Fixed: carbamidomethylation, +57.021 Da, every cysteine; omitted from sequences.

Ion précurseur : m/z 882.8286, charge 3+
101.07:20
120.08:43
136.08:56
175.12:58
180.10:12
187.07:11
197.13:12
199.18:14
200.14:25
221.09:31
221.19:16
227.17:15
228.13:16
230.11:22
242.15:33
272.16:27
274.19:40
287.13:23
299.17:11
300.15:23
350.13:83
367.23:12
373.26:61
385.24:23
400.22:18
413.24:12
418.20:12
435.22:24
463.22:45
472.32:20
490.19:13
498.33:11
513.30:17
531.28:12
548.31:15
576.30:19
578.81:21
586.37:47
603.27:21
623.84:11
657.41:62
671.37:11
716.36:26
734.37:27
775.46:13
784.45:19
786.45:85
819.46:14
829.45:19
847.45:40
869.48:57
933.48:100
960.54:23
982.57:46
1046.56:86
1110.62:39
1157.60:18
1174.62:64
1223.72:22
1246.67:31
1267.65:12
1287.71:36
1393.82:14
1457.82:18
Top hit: YGEILSALITQGLLQLM[Oxidation]EANVVVR [0.90]
PTMs: oxidation on M17; Monoisotopic mass: 2645.4462 Da; Bond coverage: 20 of 23; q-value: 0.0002; Species: Aedes aegypti; Order not shown by the fragments: Y1-G2, S6-A7, T10-Q11
Ions assigned: 101.07 imm(Q) | 136.08 imm(Y) | 175.12 y1+ | 187.07 GE internal | 199.18 IL-CO internal | 221.09 b2+ | 227.17 IL internal | 230.11 TQ internal | 242.15 LQ internal | 272.16 LSA internal | 274.19 y2+ | 287.13 TQG internal | 299.17 QGL internal | 300.15 GEI internal | 350.13 b3+ | 373.26 y3+ | 385.24 ILSA internal | 400.22 ITQG internal | 413.24 GEIL internal | 435.22 a4+ | 463.22 b4+ | 472.32 y4+ | 548.31 a5+ | 576.30 b5+ | 578.81 y10-H2O++ | 586.37 y5+ | 657.41 y6+ | 716.36 b7-H2O+ | 734.37 b7+ | 786.45 y7+ | 819.46 a8+ | 829.45 b8-H2O+ | 847.45 b8+ | 869.48 y8-CH4SO+ | 933.48 y8+ | 960.54 b9+ | 982.57 y9-CH4SO+ | 1046.56 y9+ | 1110.62 y10-CH4SO+ | 1157.60 y10-NH3+ | 1174.62 y10+ | 1223.72 y11-CH4SO+ | 1246.67 b12+ | 1287.71 y11+ | 1393.82 y13-CH4SO+ | 1457.82 y13+

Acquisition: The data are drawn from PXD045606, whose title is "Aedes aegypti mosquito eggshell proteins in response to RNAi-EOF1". Sampled organism(s): Aedes aegypti aegypti. Conditions of this sample: material: eggshell from mature ovarian follicles; extract: 6 M guanidine hydrochloride extraction, gel band; time: 4 days after blood meal. The digestion used trypsin. MS instrument: Q Exactive Plus.